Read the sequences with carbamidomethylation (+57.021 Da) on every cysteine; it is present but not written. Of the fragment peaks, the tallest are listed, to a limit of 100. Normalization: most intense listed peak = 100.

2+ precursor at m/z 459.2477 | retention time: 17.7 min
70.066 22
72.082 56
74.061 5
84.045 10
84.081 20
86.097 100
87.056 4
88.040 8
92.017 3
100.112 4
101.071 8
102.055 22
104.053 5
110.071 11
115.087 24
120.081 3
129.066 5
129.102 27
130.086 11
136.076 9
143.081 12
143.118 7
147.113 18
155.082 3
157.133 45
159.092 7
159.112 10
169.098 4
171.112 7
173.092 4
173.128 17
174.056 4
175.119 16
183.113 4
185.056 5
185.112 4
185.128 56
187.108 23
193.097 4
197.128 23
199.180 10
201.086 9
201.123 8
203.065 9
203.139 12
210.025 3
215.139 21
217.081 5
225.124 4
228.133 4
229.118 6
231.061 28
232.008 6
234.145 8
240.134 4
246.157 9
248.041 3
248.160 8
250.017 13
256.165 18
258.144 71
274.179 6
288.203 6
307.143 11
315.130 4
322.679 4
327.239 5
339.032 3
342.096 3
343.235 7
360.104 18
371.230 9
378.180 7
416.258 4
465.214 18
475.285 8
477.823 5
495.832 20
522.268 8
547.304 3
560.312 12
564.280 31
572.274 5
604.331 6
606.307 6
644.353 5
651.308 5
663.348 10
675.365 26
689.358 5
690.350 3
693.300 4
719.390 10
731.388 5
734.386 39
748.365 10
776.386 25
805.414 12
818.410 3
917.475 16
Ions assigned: 175.12 (y1), 246.16 (y2), 416.26 (y4), 547.30 (y5), 644.35 (y6), 322.68 (y6++), 731.39 (y7), 818.41 (y8), 187.11 (b2), 169.10 (b2-H2O), 159.11 (a2), 70.07 (imm P), 72.08 (imm V), 104.05 (imm M)
Candidate sequences:
1. VSSPMVAAR 90%
Chemical formula: C38H68N12O12S
Monoisotopic mass: 916.4800 Da
Precursor mass error: +0.9 ppm

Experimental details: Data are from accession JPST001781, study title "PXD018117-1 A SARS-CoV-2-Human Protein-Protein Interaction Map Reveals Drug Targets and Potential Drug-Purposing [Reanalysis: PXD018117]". Protease: trypsin. MS/MS acquired on Q Exactive Plus.